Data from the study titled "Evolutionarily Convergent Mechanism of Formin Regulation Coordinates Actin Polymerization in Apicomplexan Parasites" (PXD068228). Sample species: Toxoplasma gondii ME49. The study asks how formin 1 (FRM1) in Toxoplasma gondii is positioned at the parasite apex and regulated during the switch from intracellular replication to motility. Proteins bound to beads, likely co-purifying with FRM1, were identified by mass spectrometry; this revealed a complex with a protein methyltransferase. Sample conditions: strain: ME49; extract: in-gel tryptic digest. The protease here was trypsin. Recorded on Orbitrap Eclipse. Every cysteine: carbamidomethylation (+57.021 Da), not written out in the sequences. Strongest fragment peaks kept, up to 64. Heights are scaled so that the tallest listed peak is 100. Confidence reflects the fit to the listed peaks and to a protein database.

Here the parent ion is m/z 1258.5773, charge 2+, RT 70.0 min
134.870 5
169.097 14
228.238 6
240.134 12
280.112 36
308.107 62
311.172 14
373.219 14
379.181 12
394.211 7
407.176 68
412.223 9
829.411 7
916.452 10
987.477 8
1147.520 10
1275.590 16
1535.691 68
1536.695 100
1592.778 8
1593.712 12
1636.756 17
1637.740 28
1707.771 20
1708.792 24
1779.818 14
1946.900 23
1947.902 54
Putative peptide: CFVYPAAATPYGACASAGAQEPTR
ID confidence: very high, 99%
Modifications: only the fixed ones
Elemental formula: C109H162N30O35S2
Precursor error: +5.6 ppm
Matched intensity: 75%
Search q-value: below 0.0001
From protein: Uncharacterized protein (TGME49_313380, A0A125YKB4)
Protein positions: 237-260
Protein's organism: Toxoplasma gondii
Explained peaks: 169.097 (int PA) | 240.134 (int PAA) | 280.112 (a2) | 308.107 (b2) | 311.172 (int PAAA) | 373.219 (y3) | 379.181 (a3) | 407.176 (b3) | 829.411 (y8) | 916.452 (y9) | 987.477 (y10) | 1147.520 (y11) | 1275.590 (y13) | 1535.691 (y15) | 1536.695 (y15 isotope) | 1636.756 (y16) | 1707.771 (y17) | 1946.900 (y20)